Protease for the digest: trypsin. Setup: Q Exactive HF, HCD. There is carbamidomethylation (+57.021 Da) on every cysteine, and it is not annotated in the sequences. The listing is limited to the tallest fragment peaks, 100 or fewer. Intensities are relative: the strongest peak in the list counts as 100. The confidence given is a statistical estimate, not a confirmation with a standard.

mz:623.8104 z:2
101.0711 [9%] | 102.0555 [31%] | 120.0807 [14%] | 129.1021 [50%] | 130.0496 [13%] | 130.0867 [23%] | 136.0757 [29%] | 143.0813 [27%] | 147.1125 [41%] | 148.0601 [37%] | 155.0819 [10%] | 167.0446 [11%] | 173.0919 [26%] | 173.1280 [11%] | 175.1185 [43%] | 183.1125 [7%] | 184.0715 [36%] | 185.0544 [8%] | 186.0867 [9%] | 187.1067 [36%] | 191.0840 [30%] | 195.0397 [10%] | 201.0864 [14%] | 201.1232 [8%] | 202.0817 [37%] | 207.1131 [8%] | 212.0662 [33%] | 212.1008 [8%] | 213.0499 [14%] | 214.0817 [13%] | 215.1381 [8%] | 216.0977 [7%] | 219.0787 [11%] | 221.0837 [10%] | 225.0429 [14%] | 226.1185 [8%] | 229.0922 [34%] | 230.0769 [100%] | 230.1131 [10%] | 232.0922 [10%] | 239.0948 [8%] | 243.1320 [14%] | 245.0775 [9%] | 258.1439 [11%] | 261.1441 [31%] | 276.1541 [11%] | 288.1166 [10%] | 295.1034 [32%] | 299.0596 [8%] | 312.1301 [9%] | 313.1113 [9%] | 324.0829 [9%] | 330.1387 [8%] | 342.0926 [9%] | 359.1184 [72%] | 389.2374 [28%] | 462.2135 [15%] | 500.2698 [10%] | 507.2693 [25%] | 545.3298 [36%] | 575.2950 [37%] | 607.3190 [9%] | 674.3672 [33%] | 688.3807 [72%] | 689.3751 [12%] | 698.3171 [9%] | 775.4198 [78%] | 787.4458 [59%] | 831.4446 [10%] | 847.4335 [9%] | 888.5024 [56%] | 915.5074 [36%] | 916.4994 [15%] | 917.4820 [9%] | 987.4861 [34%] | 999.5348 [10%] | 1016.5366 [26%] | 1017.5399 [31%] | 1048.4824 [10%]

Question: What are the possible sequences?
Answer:
1) NDELTEGVLEK, near certain

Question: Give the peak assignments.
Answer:
Imm-E 102.0555
y1-H2O 129.1021
y1-NH3 130.0867
y1 147.1125
a2 202.0817
b2-H2O 212.0662
b2-NH3 213.0499
b2 230.0769
y2-H2O 258.1439
y2 276.1541
internal TEG 288.1166
b3-NH3 342.0926
b3 359.1184
y3 389.2374
y9-H2O(2+) 500.2698
y5 545.3298
y6 674.3672
y7 775.4198
y8 888.5024
y9-H2O 999.5348
y9 1017.5399

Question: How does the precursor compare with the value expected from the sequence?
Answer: The m/z should be 623.8117 in theory, so the error is -2.1 ppm.

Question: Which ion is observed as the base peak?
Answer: mz=230.0769; ion=b2; description=the first 2 residues (ND), charge 1+

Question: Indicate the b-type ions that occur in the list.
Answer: b2 and b3.

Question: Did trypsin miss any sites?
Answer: No missed cleavages.